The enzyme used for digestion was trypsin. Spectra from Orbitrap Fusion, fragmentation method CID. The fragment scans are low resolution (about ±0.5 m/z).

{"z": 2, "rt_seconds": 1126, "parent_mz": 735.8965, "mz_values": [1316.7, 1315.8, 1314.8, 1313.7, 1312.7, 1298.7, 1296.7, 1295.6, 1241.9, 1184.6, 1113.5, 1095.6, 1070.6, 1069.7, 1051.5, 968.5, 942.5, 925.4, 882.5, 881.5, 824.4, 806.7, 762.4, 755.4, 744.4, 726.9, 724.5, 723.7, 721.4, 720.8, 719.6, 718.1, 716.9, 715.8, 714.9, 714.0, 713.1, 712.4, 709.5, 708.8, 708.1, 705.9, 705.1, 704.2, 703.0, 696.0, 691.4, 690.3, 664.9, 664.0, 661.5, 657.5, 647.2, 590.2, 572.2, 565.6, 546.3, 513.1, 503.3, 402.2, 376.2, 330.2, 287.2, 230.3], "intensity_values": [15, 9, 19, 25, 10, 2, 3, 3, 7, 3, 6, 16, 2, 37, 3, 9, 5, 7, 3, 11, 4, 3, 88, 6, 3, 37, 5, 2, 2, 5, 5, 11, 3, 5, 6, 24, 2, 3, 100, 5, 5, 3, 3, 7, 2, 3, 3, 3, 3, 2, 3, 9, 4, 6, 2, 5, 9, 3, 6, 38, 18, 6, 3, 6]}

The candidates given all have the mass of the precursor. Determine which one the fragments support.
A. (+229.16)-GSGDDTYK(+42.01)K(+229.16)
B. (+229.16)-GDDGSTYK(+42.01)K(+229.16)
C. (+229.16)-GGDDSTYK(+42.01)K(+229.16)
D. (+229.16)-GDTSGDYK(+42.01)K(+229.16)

It is D, (+229.16)-GDTSGDYK(+42.01)K(+229.16). Matched b and y ions by option: 9 for A, 11 for B, 9 for C and 16 for D.

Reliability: near certain, 99%
Marked peaks: 709.5 is y3; 762.4 is b6; 402.2 is b2; 1069.7 is y7; 726.9 is prec-H2O^2; 376.2 is y1; 1095.6 is b8; 881.5 is y5; 546.3 is y2; 968.5 is y6; 925.4 is b7; 590.2 is b4; 503.3 is b3; 824.4 is y4; 744.4 is b6-H2O; 287.2 is b1; 1051.5 is y7-H2O; 1184.6 is y8; 882.5 is y5 isotope; 1070.6 is y7 isotope; 572.2 is b4-H2O